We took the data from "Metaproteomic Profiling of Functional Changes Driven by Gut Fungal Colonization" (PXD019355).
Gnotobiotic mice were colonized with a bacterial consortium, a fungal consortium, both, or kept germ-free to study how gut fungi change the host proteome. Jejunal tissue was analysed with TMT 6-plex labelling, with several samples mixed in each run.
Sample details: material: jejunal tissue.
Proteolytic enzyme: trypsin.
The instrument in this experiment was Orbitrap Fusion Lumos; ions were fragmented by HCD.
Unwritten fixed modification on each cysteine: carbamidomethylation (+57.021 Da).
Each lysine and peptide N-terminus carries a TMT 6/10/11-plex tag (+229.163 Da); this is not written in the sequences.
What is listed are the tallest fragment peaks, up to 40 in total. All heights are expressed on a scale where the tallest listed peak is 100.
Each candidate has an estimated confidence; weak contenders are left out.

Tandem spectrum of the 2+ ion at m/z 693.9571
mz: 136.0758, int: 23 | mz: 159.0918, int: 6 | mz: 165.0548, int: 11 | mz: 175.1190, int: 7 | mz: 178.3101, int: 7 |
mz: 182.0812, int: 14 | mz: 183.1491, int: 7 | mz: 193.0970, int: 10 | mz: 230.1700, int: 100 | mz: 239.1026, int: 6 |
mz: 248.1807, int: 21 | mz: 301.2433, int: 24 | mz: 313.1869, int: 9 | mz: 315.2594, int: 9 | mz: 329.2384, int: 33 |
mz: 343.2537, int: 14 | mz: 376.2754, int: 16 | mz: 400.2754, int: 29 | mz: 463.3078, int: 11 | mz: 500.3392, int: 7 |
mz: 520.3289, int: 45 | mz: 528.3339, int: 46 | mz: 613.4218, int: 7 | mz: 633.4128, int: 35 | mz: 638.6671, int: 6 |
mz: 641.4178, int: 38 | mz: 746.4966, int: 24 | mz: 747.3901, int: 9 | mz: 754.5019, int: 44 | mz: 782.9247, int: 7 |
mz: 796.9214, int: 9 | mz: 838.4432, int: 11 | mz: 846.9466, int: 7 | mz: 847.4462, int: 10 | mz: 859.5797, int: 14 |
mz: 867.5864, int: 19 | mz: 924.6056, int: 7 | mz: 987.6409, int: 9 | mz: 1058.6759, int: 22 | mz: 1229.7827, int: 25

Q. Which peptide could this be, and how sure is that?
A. VAQLLIGSK (0.99)

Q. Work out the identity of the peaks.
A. 376.2754: y1, 463.3078: y2, 520.3289: y3, 633.4128: y4, 746.4966: y5, 859.5797: y6, 987.6409: y7, 1058.6759: y8, 329.2384: b1, 400.2754: b2, 528.3339: b3, 641.4178: b4, 754.5019: b5, 867.5864: b6, 924.6056: b7, 301.2433: a1, 500.3392: a3, 613.4218: a4, 313.1869: internal-AQL, 230.1700: intact tag